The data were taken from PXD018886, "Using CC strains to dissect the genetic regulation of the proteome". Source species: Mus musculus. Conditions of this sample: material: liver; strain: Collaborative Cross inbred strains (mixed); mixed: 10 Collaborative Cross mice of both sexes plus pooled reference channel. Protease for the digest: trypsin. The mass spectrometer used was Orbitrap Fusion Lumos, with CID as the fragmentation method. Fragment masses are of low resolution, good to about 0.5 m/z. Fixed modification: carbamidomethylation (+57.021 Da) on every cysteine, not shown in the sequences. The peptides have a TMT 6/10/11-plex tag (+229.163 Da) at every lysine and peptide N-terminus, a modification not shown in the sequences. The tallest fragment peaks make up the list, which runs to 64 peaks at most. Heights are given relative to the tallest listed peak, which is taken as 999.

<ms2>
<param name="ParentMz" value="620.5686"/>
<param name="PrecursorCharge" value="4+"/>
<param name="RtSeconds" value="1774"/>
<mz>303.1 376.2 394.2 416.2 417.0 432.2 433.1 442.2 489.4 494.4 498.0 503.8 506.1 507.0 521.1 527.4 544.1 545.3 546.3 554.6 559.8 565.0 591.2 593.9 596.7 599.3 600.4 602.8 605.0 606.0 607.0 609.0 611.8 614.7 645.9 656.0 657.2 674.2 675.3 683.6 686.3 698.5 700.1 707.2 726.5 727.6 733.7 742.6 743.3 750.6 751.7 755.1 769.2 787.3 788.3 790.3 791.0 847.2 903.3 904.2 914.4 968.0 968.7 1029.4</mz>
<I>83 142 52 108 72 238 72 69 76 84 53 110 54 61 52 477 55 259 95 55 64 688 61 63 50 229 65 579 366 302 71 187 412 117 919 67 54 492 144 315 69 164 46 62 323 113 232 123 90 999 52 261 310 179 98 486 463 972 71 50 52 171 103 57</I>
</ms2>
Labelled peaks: 303.1: y2, 432.2: y3, 545.3: y4, 674.2: y5, 787.3: y6, 394.2: y6++, 698.5: b10++, 755.1: b11++, 503.8: b11+++, 790.3: b12++, 527.4: b12+++, 847.2: b13++, 565.0: b13+++, 903.3: b14++, 602.8: b14+++, 968.0: b15++, 645.9: b15+++, 683.6: b16+++, 726.5: b17+++, 769.2: b18+++, 657.2: y5-NH3, 433.1: y3 M+1, 546.3: y4 M+1, 675.3: y5 M+1, 788.3: y6 M+1
Peptide matches:
- QHESHNFNGDIALLELEQR | very high, 99%
PTMs: only the fixed ones | Monoisotopic mass: 2478.2454 Da | Mass error: -0.1 ppm | Bonds covered: 9 of 18 | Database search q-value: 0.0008 | Protein match: Complement C1r subcomponent-like protein (C1rl, Q3UZ09) | Location: 325-343 | Measured neutral mass: 2478.245 Da | Order taken from the database: Q1-D10